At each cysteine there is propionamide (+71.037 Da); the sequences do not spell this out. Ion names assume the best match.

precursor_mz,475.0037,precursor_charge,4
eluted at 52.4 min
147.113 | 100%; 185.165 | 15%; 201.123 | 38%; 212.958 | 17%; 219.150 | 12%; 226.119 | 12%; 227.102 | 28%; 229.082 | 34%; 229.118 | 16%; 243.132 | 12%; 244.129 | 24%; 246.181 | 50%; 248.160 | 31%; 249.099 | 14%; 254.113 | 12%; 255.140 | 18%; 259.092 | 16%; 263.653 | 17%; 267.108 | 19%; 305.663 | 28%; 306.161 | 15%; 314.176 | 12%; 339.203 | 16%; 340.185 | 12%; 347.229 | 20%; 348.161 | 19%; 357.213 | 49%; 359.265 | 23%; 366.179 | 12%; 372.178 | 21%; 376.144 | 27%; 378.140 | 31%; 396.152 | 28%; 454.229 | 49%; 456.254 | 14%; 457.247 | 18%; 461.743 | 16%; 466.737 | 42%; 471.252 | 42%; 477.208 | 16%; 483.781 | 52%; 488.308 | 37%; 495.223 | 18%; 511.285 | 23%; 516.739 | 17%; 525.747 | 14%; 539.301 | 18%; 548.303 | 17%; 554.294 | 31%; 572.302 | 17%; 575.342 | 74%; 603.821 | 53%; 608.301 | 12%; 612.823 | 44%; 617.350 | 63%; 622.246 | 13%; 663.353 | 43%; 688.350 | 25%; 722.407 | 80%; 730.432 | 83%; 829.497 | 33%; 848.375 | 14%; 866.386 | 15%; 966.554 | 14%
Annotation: y1+ +K 147.113; y2+ +V 246.181; y3+ +I 359.265; y4+ +E 488.308; y5+ +E 617.350; y6+ +L 730.432; y7+ +V 829.497; y8+ +H 966.554; y8++ 483.781; y9++ +E 548.303; y10++ +E 612.823; y11++ +T 663.353; b2+ +KD 244.129; b3+ +I 357.213; b4+ +N 471.252; b5+ +T 572.302; y9-H2O++ 539.301; y10-H2O++ 603.821; b2-H2O+ 226.119; b2-NH3+ 227.102; b3-H2O+ 339.203; b3-NH3+ 340.185; b4-NH3+ 454.229; b5-H2O+ 554.294; b9-H2O++ 525.747; internal DI-CO 201.123; internal DI 229.118; internal LE 243.132; internal EH-H2O 249.099; internal EE 259.092; internal EH 267.108; internal EHV 366.179; internal LEE 372.178; internal EEH-H2O 378.140; internal EEH 396.152
Matches:
#1 KDINTTEEHVLEEIVK (0.99)
PTMs: none
Calculated monoisotopic mass: 1895.9840 Da
Mass error: +0.9 ppm
Explained intensity: 63%
Bonds covered: 14 of 15
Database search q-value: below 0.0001
Protein match: Acyl-CoA synthetase short-chain family member 3, mitochondrial (ACSS3, A7MB45)
Observed mass: 1895.986 Da
Residues the ladder does not order: K1-D2

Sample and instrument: The biological material was derived from Bos taurus. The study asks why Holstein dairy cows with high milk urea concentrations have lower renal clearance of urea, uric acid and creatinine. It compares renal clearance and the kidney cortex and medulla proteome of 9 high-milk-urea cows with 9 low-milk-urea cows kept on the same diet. The sample: strain: German Holstein; material: kidney cortex and medulla; medium: total mixed ration, 15% crude protein. Protein cleavage by trypsin. The instrument was Q Exactive HF.